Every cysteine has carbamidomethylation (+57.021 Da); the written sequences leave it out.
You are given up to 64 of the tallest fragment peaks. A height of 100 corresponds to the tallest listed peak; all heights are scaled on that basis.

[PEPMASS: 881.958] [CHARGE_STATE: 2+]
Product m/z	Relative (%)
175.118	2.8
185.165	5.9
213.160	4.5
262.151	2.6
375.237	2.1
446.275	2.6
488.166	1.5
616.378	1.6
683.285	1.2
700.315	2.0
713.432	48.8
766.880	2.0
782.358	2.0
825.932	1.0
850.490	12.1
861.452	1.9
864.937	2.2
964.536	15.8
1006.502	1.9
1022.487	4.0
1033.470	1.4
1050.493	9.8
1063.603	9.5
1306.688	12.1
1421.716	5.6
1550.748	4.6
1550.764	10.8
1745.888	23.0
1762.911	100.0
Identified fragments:
175.118	y1 +R
262.151	y2 +S
375.237	y3 +I
446.275	y4 +A
616.378	y6 +GL
713.432	y7 +P
850.490	y8 +H
964.536	y9 +N
1063.603	y10 +V
1306.688	y12 +NE
1421.716	y13 +D
1550.748	y14 +E
213.160	b2 +LV
700.315	b6
1050.493	b9 +VNH
766.880	y14-18^2
683.285	b6-17
782.358	b7-17
185.165	a2
1022.487	a9
1762.911	precursor
488.166	internal-EDNE
Suggested sequence: LVEDNEVNHPGLAISR
Est. probability: 99%
Alternatives: n/a
Elemental formula: C75H123N23O26 | Intensity explained: 86% | Residues whose order the peaks leave open: L1-V2, N5-E6, G11-L12

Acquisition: The sample was prepared from Enterobacter cloacae. Conditions of this sample: strain: ATCC 23355; material: cell lysate; extract: streptavidin enrichment of click-labelled proteins. Proteins were proteolysed with trypsin. The data come from Q Exactive Plus. These are deconvoluted peaks, so an ion of higher charge, the precursor included, can appear at its 1+ m/z.